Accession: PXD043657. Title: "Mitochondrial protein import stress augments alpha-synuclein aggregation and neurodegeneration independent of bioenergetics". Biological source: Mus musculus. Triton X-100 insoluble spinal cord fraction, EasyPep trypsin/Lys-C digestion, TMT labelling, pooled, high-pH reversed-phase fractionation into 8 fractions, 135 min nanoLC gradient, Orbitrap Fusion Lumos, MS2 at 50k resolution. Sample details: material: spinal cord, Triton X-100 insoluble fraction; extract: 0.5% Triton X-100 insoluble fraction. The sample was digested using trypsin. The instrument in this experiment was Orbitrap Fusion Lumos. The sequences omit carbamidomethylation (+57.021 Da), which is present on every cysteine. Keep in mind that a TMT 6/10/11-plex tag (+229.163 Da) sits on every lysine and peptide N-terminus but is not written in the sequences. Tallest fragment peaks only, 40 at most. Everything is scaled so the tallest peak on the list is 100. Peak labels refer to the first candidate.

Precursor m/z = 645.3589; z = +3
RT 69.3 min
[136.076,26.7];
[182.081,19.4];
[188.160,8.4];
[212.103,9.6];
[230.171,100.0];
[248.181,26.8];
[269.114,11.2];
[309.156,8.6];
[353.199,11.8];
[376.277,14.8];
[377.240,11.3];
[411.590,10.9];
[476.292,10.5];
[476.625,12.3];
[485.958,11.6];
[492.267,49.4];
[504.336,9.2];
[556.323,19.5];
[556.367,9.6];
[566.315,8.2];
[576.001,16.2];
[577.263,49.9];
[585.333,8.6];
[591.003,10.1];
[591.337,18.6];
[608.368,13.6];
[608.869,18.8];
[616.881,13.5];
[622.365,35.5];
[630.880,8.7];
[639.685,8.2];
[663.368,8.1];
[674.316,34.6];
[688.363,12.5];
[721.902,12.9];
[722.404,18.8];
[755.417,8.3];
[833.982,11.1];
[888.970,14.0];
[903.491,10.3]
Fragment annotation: y1 +Y 182.081, y2 +S 269.114, y5 +PPN 577.263, y6 +P 674.316, y11²⁺ 721.902, b1 +F 377.240, b2 +D 492.267, b4²⁺ +GR 353.199, b6 +PT 903.491, b7²⁺ +K 630.880, b4-NH3 688.363, b7-NH3²⁺ 622.365, prec-NH3³⁺ 639.685, internal PN 212.103, internal PPN 309.156, internal PTK 556.367, imm(Y) 136.076, tag ion 230.171, y11²⁺+i 722.404
Proposed peptide: FDGRPTKPPPNSY (secure)
PTMs: only the fixed ones | Monoisotopic mass: 1933.0463 Da | Mass error: +4.4 ppm | Backbone bonds with an ion: 8 of 12 | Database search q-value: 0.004 | Source protein: Nucleolar transcription factor 1 (Ubtf, P25976) | Organism: Mus musculus | Precursor neutral mass: 1933.055 Da